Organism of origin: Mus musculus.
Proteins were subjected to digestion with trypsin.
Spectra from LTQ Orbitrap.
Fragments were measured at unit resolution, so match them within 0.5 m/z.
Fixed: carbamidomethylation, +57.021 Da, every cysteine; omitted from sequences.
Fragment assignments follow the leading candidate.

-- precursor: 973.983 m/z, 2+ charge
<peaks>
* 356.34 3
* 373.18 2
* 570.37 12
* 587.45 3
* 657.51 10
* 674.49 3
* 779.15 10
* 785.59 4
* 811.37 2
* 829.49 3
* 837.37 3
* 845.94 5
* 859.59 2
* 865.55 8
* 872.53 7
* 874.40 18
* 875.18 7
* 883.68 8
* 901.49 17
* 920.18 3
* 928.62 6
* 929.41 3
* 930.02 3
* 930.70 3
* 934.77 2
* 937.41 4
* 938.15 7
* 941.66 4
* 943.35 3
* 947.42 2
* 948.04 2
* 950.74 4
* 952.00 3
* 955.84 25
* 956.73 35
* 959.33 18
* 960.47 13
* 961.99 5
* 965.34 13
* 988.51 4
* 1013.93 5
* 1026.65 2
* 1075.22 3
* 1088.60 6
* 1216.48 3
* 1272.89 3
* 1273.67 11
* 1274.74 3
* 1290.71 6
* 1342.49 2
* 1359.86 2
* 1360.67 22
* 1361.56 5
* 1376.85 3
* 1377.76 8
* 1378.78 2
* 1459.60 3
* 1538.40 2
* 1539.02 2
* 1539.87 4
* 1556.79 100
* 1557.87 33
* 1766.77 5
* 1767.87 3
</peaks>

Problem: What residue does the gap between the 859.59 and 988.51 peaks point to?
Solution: The match is glutamate (E): gap 128.92, residue mass 129.04.

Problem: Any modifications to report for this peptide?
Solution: Yes. Present: a heavy SILAC label on K4 and a heavy SILAC label on R18.

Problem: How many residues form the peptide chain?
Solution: 18 residues long.

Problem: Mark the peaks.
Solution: 785.59 = y6, 872.53 = y7, 959.33 = y8, 1088.60 = y9, 1216.48 = y10, 1273.67 = y11, 1360.67 = y12, 1556.79 = y14, 779.15 = y14^2, 845.94 = y15^2, 874.40 = y16^2, 587.45 = b6, 674.49 = b7, 859.59 = b9, 988.51 = b10, 1290.71 = b13, 1377.76 = b14, 1766.77 = b17, 1539.87 = y14-NH3, 865.55 = y16-H2O^2, 373.18 = b4-H2O, 1359.86 = b14-H2O, 570.37 = y4 or b6-NH3, 657.51 = b7-NH3 or y5, 965.34 = p-H2O^2, 960.47 = y8 isotope, 1274.74 = y11 isotope, 1361.56 = y12 isotope, 1378.78 = b14 isotope, 1557.87 = y14 isotope, 1767.87 = b17 isotope

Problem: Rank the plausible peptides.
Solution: AQGK(+6)PVSGQESSQSPYER(+6)
How sure: near certain
Also possible: none close

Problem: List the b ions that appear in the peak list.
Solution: b6, b7, b9, b10, b13, b14 and b17.

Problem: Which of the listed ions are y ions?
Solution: y6, y7, y8, y9, y10, y11, y12, y14, y15 and y16.

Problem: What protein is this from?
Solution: Protein transport protein Sec31A (Sec31a, Q3UPL0), residues 788 to 805.